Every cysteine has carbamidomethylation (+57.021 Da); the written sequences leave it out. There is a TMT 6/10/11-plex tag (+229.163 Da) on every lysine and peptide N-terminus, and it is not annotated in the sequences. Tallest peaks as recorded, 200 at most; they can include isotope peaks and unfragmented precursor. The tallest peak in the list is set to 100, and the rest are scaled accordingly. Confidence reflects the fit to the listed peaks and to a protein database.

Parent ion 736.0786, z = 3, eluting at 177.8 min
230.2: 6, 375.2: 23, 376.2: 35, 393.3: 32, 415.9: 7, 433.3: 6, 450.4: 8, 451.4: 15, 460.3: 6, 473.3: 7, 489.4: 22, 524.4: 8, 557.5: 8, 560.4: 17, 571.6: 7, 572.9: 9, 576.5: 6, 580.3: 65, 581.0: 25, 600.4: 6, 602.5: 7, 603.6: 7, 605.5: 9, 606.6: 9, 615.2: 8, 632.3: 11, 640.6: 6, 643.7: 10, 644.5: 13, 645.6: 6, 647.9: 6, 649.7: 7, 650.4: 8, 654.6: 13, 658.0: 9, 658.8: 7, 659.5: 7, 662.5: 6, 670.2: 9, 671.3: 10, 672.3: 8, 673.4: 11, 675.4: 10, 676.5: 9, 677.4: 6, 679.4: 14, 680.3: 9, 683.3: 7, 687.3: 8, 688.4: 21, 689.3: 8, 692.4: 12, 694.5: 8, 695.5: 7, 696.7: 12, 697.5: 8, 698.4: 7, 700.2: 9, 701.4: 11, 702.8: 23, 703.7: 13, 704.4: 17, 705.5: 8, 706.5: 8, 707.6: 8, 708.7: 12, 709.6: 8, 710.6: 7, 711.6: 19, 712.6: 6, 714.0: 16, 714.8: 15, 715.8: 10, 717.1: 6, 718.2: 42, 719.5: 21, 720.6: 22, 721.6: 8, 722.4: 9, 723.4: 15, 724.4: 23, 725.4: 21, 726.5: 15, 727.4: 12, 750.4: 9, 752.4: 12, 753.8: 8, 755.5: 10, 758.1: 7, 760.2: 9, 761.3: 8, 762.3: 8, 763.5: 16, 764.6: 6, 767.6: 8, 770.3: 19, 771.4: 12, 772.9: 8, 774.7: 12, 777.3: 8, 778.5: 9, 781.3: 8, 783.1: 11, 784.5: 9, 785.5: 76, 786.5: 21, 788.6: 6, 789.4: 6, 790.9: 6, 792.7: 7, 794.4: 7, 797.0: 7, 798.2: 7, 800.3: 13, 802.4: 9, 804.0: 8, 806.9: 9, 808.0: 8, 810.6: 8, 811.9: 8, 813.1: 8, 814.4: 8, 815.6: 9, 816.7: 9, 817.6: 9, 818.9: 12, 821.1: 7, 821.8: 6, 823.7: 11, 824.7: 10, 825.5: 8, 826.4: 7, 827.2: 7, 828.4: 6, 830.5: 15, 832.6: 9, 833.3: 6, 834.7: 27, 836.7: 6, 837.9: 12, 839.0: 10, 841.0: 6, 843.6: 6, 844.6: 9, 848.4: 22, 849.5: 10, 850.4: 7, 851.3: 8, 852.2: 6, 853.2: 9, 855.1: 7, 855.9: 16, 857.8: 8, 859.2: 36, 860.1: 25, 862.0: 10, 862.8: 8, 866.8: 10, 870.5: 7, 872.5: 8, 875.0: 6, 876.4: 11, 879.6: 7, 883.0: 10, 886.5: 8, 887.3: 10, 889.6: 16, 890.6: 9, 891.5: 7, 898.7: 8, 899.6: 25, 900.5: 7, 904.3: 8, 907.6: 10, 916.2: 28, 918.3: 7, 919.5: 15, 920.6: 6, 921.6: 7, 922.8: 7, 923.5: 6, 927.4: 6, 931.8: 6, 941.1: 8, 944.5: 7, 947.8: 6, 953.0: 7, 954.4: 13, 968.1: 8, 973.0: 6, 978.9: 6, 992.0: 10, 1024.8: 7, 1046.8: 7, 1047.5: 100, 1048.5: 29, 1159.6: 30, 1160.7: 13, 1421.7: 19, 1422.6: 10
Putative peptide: IVDFGSAQPYNPQALK (confidence 99%)
Modifications: only the fixed ones | Monoisotopic mass: 2205.2199 Da | Mass error: -2.7 ppm | Share of listed intensity explained: 32% | Bonds covered: 13 of 15 | Protein: Striated muscle-specific serine/threonine-protein kinase (Speg, Q62407) | Neutral mass: 2205.214 Da | Residues whose order the peaks leave open: I1-V2, D3-F4
Peak assignments:
m/z 376.2: y1
m/z 393.3: y5²⁺
m/z 489.4: y2
m/z 560.4: y3
m/z 572.9: b9²⁺
m/z 580.3: y8²⁺
m/z 644.5: y9²⁺
m/z 654.6: b10²⁺
m/z 688.4: y4
m/z 689.3: y4 isotope
m/z 704.4: b4
m/z 705.5: b4 isotope
m/z 711.6: b11²⁺
m/z 723.4: y11²⁺
m/z 785.5: y5
m/z 786.5: y5 isotope
m/z 848.4: b6
m/z 849.5: b6 isotope
m/z 859.2: b14²⁺
m/z 883.0: y14²⁺
m/z 899.6: y6
m/z 900.5: y6 isotope
m/z 916.2: b15²⁺
m/z 919.5: b7
m/z 920.6: b7 isotope
m/z 1047.5: b8
m/z 1048.5: b8 isotope
m/z 1159.6: y8
m/z 1160.7: y8 isotope
m/z 1421.7: b11
m/z 1422.6: b11 isotope

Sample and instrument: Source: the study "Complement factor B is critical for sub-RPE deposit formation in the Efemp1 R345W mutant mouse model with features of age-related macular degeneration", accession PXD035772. The biological material was derived from Mus musculus. Enzymatic digestion was performed using trypsin. Instrument and fragmentation method: Orbitrap Fusion Lumos, CID. The fragment scans are low resolution (about ±0.5 m/z).